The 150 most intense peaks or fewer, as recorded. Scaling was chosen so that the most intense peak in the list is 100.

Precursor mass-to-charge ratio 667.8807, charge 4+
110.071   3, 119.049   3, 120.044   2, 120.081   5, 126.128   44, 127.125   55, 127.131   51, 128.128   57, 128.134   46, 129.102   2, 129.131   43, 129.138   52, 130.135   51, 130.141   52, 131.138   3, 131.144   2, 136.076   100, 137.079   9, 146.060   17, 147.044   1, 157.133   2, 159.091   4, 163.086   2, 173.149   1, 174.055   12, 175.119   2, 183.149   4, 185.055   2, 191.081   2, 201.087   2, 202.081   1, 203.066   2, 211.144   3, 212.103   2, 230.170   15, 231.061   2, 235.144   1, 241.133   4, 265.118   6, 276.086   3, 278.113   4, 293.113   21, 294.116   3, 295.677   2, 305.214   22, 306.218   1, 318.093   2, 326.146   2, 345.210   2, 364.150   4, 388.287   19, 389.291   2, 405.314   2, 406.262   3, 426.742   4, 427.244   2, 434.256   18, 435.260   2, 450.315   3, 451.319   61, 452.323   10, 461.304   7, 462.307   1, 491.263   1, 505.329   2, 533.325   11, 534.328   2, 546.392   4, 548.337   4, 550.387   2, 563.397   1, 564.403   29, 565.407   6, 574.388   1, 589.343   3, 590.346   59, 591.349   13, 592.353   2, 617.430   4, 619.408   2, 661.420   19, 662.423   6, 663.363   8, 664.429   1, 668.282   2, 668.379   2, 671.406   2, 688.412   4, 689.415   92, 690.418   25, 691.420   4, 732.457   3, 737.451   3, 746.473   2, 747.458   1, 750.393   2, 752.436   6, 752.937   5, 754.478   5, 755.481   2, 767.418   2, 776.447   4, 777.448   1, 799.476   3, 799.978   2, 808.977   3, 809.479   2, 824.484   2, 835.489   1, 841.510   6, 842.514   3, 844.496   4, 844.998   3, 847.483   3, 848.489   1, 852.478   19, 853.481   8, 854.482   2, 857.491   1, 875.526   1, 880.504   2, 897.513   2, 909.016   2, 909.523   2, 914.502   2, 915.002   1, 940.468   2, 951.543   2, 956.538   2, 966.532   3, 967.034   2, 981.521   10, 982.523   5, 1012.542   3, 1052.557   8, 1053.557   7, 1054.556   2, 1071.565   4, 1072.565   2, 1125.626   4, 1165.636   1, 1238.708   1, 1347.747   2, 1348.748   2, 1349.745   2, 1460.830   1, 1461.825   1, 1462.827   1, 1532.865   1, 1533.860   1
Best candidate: [TMTpro]-EVGVYEALK[TMTpro]DDSW[Trp->Kynurenin]LK[TMTpro]
ID confidence: probable, 90%
Alternatives: none
Error: -0.2 ppm | Explained intensity: 86% | Backbone bonds with an ion: 14 of 14 | Order taken from the database: none
What each peak is: 126.128 reporter ion | 127.125 reporter ion | 127.131 reporter ion | 128.128 reporter ion | 128.134 reporter ion | 129.131 reporter ion | 129.138 reporter ion | 130.135 reporter ion | 130.141 reporter ion | 131.138 reporter ion | 131.144 reporter ion | 136.076 immonium Y | 137.079 immonium Y isotope | 159.091 immonium W | 185.055 DS-H2O internal | 201.087 EA internal | 203.066 DS internal | 231.061 DD internal | 265.118 YE-CO internal | 278.113 SW[Trp->Kynurenin] internal | 293.113 YE internal | 294.116 YE internal isotope | 305.214 tag ion | 306.218 tag ion isotope | 318.093 DDS internal | 364.150 YEA internal | 406.262 a1 | 434.256 b1 | 435.260 b1 isotope | 451.319 y1 | 452.323 y1 isotope | 505.329 a2 | 533.325 b2 | 534.328 b2 isotope | 546.392 y2-H2O | 548.337 K[TMTpro]D internal | 564.403 y2 | 565.407 y2 isotope | 590.346 b3 | 591.349 b3 isotope | 592.353 b3 2nd isotope | 617.430 ALK[TMTpro] internal | 661.420 a4 | 662.423 a4 isotope | 663.363 K[TMTpro]DD internal | 671.406 b4-H2O | 689.415 b4 | 690.418 b4 isotope | 691.420 b4 2nd isotope | 732.457 ALK[TMTpro]D internal | 737.451 y3-NH3 | 746.473 EALK[TMTpro] internal | 750.393 K[TMTpro]DDS internal | 752.436 y7 2+ | 752.937 y7 2+ isotope | 754.478 y3 | 755.481 y3 isotope | 776.447 LK[TMTpro]DD internal | 777.448 LK[TMTpro]DD internal isotope | 799.476 b9 2+ | 799.978 b9 2+ isotope | 808.977 y8 2+ | 809.479 y8 2+ isotope | 824.484 y4-NH3 | 835.489 y9-H2O 2+ | 841.510 y4 | 842.514 y4 isotope | 844.496 y9 2+ | 844.998 y9 2+ isotope | 852.478 b5 | 853.481 b5 isotope | 854.482 b5 2nd isotope | 909.016 y10 2+ | 909.523 y10 2+ isotope | 914.502 b11 2+ | 915.002 b11 2+ isotope | 956.538 y5 | 981.521 b6 | 982.523 b6 isotope | 1052.557 b7 | 1053.557 b7 isotope | 1054.556 b7 2nd isotope | 1071.565 y6 | 1072.565 y6 isotope | 1165.636 b8

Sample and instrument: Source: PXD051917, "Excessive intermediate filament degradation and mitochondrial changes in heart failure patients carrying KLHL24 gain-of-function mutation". Source species: Homo sapiens. Proteolytic enzyme: trypsin. Fragmentation: HCD; instrument: Orbitrap Exploris 480.